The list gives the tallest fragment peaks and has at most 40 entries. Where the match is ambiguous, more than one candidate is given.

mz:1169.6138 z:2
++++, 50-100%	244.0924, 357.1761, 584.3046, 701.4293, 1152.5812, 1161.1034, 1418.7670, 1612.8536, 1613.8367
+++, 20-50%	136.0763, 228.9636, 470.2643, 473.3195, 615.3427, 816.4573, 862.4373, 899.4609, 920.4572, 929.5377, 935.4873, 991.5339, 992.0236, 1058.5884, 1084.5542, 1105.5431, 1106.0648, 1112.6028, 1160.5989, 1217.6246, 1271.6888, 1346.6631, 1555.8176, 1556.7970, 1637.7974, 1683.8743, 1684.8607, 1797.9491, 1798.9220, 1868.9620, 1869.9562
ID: unknown

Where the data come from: Experimental condition: organism: Metallosphaera javensis and Candidatus Micrarchaeota ARM-1; material: whole cells; treatment: co-culture with symbiont ARM-1. Peptides were produced with trypsin as the protease. How were the spectra acquired? On Orbitrap Exploris 480, using HCD.